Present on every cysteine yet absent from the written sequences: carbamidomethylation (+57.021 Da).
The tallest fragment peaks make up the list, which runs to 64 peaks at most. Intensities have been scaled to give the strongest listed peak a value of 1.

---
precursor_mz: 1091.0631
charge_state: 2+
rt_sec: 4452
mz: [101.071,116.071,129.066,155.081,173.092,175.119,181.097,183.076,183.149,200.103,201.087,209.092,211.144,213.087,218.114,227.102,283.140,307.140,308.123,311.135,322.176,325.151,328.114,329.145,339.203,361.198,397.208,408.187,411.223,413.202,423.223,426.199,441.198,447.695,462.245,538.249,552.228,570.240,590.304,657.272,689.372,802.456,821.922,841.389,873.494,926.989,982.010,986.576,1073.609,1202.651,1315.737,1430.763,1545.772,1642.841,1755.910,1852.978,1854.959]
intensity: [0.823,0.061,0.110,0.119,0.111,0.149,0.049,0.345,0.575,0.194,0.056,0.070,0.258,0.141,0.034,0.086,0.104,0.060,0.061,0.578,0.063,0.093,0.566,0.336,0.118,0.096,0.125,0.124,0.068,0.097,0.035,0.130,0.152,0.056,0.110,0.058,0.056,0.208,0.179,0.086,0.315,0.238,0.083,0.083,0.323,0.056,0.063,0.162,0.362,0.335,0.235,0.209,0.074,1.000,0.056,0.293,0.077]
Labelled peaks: 101.071 [Imm-Q], 173.092 [a2], 175.119 [y1], 183.076 [b2-H2O], 183.149 [internal-PL-CO], 200.103 [internal-AQ], 201.087 [b2], 211.144 [internal-PL], 213.087 [internal-PD], 311.135 [b3-H2O], 328.114 [internal-PDD], 329.145 [b3], 339.203 [internal-QPL], 361.198 [y2], 408.187 [b4-H2O], 423.223 [internal-PLPD], 426.199 [b4], 441.198 [internal-LPDD], 462.245 [y3], 538.249 [internal-PLPDD], 570.240 [internal-PDDLE], 590.304 [y4], 657.272 [internal-PDDLES], 689.372 [y5], 802.456 [y6], 821.922 [y14^2], 873.494 [y7], 926.989 [y16^2], 982.010 [y17-H2O^2], 986.576 [y8], 1073.609 [y9], 1202.651 [y10], 1315.737 [y11], 1430.763 [y12], 1642.841 [y14], 1755.910 [y15], 1852.978 [y16]
Best match: EAQPLPDDLESLAIVQTWR [almost certain]
Modified residues: none; Elemental formula: C97H153N25O32; Error: +0.1 ppm; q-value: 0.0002; Protein: Methyltransferase type 11 domain-containing protein (Synpcc7942_0496, Q31QZ1); Stretches of unproven order: E1-A2, P6-D7

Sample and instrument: The origin of the sample is Synechococcus elongatus PCC 7942 = FACHB-805. Recorded for this sample: strain: PCC 7942; material: isolated thylakoid membranes; genotype: wild type; medium: BG11; treatment: growth light (40 µmol photons m-2 s-1); time: 14 days. The digesting enzyme was trypsin. The measurements were made on Q Exactive.